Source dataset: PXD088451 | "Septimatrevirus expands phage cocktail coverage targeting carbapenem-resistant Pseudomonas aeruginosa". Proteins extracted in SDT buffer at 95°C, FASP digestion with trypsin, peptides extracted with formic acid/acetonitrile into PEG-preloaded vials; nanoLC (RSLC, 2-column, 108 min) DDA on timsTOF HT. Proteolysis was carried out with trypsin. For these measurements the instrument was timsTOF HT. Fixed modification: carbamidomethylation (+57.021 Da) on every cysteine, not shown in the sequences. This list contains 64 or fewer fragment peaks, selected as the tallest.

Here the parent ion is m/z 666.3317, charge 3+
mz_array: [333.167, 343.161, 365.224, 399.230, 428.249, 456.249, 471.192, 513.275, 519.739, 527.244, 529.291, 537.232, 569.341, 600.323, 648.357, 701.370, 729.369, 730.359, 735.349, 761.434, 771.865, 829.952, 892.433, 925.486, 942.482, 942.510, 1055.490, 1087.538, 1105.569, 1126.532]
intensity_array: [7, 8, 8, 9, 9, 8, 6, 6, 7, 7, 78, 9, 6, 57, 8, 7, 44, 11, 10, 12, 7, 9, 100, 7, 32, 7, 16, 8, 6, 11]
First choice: GVEGIITSNAYYEAPWAR (highly likely)
Mods: none; Elemental formula: C91H133N23O28; Monoisotopic mass: 1995.9690 Da; Precursor error: +2.1 ppm; Share of listed intensity explained: 74%; Bonds covered: 8 of 17; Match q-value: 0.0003; Source protein: Virion protein (A0A6M4B745); Position in protein: 90-107; Precursor neutral mass: 1995.973 Da
Peak assignments:
y4: 529.291
y5: 600.323
y6: 729.369
y7: 892.433
y8: 1055.490
y9: 1126.532
b4: 343.161
b5: 456.249
b10: 942.482
b11: 1105.569
y8-NH3^2: 519.739
b11-H2O: 1087.538
a5: 428.249